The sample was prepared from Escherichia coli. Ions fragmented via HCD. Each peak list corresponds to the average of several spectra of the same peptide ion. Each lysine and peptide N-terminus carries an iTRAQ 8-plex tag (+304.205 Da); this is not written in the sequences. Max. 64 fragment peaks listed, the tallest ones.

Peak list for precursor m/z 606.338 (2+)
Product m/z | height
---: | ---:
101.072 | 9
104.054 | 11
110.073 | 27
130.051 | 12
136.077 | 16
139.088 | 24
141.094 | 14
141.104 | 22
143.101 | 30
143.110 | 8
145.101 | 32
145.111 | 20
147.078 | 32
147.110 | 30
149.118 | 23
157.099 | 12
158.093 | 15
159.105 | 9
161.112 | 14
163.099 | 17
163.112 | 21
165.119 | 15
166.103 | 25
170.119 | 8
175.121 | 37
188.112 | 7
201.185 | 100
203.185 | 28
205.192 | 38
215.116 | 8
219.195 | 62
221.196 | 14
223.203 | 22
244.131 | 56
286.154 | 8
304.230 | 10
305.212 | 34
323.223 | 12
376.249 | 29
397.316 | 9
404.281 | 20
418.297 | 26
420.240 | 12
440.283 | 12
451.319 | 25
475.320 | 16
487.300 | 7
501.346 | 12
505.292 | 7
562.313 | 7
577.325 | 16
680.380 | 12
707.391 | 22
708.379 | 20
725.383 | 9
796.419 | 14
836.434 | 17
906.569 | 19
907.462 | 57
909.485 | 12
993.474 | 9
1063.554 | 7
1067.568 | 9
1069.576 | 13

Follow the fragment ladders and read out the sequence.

The precursor at m/z 606.338, charge 2+, has a neutral mass of 1210.661 Da.

Starting from water plus a proton (19.018), the y series reads from the C-terminus:
y1 175.121: +156.103 = R
y? 487.300: +312.179 = an unassigned stretch
y? 707.391: +220.091 = possibly G + Y
y? 836.434: +129.043 = E
End of the y ladder to MH+: 375.23 = A with the terminal +304.21

For the b series, read from the N-terminus and start from a proton (1.007):
b1 376.249: +375.242 = A with the terminal +304.21
b2 505.292: +129.043 = E
b3 562.313: +57.021 = G
b4 725.383: +163.070 = Y
b5 796.419: +71.036 = A
b6 909.485: +113.066 = L/I
Gap from the last b ion to MH+ - H2O: 284.17 = possibly Q + R

Across the two ladders, b 909.485 to the complement of y 175.121: 128.07 = possibly Q, or A + G

Sequence with mass gaps: AEGYAL<128.07>R. Read L as L or I.

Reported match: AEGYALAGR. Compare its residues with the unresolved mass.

128.07 Da is AG, whose residues add up to 128.059.
Total: 1210.661 Da calculated, 1210.661 Da from the precursor.

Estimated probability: 99%
Peak identities:
imm(Y) 136.08
y1-NH3 158.09
y1 175.12
y2-NH3 215.12
y3-NH3 286.15
whole tag 305.21
b1 376.25
y5 487.30
b2 505.29
b3 562.31
y7 707.39
b4 725.38
b5 796.42
y8 836.43
b6 909.49